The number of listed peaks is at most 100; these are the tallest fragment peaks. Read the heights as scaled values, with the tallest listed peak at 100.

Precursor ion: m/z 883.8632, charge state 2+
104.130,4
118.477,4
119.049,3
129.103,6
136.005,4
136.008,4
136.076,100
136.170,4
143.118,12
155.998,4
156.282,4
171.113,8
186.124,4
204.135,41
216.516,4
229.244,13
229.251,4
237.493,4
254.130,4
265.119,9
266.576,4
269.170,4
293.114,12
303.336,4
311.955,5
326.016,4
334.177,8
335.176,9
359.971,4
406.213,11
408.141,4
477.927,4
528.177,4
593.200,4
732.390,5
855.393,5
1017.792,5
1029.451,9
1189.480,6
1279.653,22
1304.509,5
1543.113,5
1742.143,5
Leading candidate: GLYEDC(cam)SSC(pam)FQAMGK (70%); alternatively another sequence or form (30%)
Peak identities: 129.103: y1-H2O, 136.076: imm Y, 143.118: a2, 171.113: b2, 186.124: y2-H2O, 204.135: y2, 265.119: internal YE-CO, 293.114: internal YE, 334.177: b3, 335.176: y3, 406.213: y4, 408.141: internal YED, 855.393: y7, 1029.451: y9, 1189.480: y10, 1304.509: y11

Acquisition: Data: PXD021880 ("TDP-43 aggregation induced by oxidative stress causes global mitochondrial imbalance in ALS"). Biological source: Mus musculus. Digestion was done with trypsin. The instrument was Q Exactive HF. Multiply charged fragments may be listed at their singly charged m/z, since the data were charge-deconvoluted.